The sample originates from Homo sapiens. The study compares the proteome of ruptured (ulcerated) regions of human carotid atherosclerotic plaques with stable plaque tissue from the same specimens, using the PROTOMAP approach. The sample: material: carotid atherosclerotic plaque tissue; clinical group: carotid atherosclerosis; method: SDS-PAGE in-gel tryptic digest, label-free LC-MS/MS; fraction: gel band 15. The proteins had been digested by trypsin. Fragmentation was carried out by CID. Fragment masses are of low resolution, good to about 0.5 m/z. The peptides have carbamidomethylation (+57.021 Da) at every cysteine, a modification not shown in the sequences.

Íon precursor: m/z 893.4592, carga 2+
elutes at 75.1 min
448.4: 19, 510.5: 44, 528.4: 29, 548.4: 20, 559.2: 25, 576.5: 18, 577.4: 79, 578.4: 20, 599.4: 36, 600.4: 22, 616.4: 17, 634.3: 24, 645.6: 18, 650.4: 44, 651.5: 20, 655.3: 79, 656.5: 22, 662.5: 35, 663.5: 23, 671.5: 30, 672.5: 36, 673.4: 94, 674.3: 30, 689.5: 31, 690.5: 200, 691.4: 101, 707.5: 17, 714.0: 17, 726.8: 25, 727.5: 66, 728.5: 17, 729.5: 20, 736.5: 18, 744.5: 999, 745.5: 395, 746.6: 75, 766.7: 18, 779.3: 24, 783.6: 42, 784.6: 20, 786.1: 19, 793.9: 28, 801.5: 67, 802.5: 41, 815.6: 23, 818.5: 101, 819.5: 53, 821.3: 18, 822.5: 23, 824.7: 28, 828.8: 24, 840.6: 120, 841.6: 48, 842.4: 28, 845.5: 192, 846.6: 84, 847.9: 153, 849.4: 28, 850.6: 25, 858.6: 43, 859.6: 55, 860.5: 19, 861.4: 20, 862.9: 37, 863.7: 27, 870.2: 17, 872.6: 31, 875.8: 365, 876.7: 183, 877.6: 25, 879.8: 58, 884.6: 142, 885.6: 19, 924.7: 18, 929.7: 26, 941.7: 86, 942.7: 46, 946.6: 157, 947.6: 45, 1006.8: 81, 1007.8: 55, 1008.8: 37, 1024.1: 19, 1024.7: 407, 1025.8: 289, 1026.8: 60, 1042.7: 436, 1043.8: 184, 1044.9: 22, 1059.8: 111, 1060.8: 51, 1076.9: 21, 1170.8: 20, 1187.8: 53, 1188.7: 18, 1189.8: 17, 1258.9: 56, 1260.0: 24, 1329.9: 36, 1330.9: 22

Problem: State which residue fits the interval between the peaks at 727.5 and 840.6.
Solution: A difference of 113.1 is observed; it matches leucine or isoleucine (L/I), residue mass 113.1.

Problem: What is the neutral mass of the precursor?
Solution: 1784.904 Da. Working: subtract the proton mass 1.00728 from the m/z, then multiply by 2.

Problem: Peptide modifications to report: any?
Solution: None to report.

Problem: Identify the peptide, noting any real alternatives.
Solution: SQQIAAQLTTPPSSNSR
Confidence: 0.99

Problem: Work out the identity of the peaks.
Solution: b5-H2O (510.5) | b5 (528.4) | b6 (599.4) | b7 (727.5) | b7 M+1 (728.5) | y7 (744.5) | y7 M+1 (745.5) | b8-H2O (822.5) | b8 (840.6) | b8 M+1 (841.6) | y8 (845.5) | y8 M+1 (846.6) | p-H2O^2 (884.6) | b9 (941.7) | b9 M+1 (942.7) | y9 (946.6) | y9 M+1 (947.6) | b10-H2O (1024.7) | b10-H2O M+1 (1025.8) | b10 (1042.7) | b10 M+1 (1043.8) | y10 (1059.8) | y10 M+1 (1060.8) | y11-NH3 (1170.8) | y11 (1187.8) | y11 M+1 (1188.7) | y12 (1258.9) | y12 M+1 (1260.0)